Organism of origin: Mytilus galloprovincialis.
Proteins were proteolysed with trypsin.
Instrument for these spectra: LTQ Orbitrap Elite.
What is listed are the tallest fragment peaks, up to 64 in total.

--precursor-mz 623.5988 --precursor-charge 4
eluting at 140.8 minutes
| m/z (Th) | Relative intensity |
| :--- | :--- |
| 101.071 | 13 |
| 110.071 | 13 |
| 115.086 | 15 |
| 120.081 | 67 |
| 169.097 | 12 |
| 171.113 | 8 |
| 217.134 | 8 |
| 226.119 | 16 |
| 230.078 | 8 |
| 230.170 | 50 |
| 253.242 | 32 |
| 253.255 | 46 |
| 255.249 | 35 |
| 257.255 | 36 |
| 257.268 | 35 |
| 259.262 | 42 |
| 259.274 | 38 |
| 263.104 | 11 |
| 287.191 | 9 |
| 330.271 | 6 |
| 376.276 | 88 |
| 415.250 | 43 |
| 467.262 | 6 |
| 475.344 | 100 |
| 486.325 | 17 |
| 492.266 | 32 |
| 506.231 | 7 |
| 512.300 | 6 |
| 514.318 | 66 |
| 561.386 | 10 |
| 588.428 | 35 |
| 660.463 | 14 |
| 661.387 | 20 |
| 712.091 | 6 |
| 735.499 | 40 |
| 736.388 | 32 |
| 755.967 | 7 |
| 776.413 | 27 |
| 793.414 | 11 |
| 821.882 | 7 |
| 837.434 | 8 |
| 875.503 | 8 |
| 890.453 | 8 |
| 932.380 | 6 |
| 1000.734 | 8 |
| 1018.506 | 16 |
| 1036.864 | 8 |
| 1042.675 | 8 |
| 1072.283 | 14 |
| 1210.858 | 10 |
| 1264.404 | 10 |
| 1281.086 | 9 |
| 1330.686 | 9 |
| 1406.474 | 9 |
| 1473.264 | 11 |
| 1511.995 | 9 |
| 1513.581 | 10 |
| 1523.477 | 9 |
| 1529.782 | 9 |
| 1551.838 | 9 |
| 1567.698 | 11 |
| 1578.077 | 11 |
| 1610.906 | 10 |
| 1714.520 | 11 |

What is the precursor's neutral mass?
With 1.00728 as the proton mass, (m/z − 1.00728) × 4 = 2490.366 Da.

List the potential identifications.
(+229.16)-GQVFDNQQIGNTPQFIVK(+229.16) (99%)

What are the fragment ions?
m/z 376.276: y1
m/z 475.344: y2
m/z 588.428: y3
m/z 735.499: y4
m/z 287.191: b1
m/z 415.250: b2
m/z 514.318: b3
m/z 661.387: b4
m/z 776.413: b5
m/z 890.453: b6
m/z 1018.506: b7
m/z 486.325: a3
m/z 171.113: internal IG
m/z 226.119: internal PQ
m/z 230.078: internal DN
m/z 263.104: internal FD
m/z 101.071: Imm-Q
m/z 120.081: Imm-F
m/z 230.170: whole tag

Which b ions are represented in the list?
b1, b2, b3, b4, b5, b6 and b7.

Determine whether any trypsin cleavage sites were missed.
None were missed.

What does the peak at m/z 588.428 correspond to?
m/z 588.428 is identified as y3, representing the last 3 residues (IVK), charge 1+.

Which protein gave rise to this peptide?
Elongation factor 2 (MGAL_10B026869, A0A8B6EYD8), residues 752 to 769.